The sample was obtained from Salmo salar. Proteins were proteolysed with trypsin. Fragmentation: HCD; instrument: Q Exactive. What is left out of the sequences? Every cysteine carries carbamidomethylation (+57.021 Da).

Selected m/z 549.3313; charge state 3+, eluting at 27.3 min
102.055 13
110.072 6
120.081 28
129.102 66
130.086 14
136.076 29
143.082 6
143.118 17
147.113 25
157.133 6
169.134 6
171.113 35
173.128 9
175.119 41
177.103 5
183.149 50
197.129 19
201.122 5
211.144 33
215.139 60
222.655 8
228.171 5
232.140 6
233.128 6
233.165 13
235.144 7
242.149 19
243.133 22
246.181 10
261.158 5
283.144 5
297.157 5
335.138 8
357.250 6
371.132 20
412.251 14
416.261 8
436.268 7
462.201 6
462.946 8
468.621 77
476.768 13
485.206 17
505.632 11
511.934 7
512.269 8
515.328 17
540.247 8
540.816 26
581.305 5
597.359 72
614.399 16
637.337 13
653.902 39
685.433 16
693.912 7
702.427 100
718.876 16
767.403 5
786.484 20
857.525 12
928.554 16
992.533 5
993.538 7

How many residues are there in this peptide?
Length: 13 residues.

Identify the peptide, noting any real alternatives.
LEPLIKEHIELRR
Assignment confidence: confident

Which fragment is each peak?
imm. E 102.055, imm. H 110.072, y1 175.119, a2 215.139, y3^2 222.655, b2 243.133, b7^2 412.251, y10^3 436.268, y11^3 468.621, y7^2 476.768, y8^2 540.816, y9^2 597.359, y10^2 653.902, y11-17^2 693.912, y11^2 702.427
Probably mixed in: VAAATAVVAIGR (2+), giving b2 171.113, y2 232.140, b3 242.149, y4 416.261, y5 515.328, y6 614.399, y7 685.433, y8 786.484, y9 857.525, y10 928.554